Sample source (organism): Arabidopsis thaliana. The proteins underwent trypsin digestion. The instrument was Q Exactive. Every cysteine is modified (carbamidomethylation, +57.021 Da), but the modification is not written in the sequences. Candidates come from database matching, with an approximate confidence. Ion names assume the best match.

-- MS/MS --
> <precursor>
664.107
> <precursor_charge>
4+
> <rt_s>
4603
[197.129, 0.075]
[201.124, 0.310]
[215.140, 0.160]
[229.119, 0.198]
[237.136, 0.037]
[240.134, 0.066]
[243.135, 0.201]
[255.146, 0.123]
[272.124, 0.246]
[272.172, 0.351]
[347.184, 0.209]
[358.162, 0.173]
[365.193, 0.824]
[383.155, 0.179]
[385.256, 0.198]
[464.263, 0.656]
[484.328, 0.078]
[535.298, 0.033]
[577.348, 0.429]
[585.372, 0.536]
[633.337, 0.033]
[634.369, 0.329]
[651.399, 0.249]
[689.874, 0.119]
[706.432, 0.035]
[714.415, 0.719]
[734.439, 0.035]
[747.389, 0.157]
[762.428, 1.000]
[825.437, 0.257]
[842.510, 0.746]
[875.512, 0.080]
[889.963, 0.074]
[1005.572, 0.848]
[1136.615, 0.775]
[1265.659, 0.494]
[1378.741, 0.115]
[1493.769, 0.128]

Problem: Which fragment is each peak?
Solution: b7+ 762.43; y8+ 1005.57; b3+ 365.19; y9+ 1136.62; y7+ 842.51; y6+ 714.42; b4+ 464.26; y5+ 585.37; y10+ 1265.66; b5+ 577.35; y2+ 272.17; b6+ 634.37; int. TV 201.12; y14++ 825.44; int. GVD 272.12; b3-H2O+ 347.18; int. IE 243.14; int. DL 229.12; y3+ 385.26; int. DLE 358.16; int. IE-CO 215.14; y12++ 747.39; y12+ 1493.77; y2-NH3+ 255.15; y11++ 689.87; y11+ 1378.74; b8+ 875.51; y4+ 484.33; y15++ 889.96; int. HV 237.14; y10++ 633.34

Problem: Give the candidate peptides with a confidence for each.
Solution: NLHVLGQIEGVDLEMYKETVLPR (prob. 99%)

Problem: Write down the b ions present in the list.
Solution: b3, b4, b5, b6, b7 and b8.

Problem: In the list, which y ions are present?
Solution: y2, y3, y4, y5, y6, y7, y8, y9, y10, y11, y12, y14 and y15.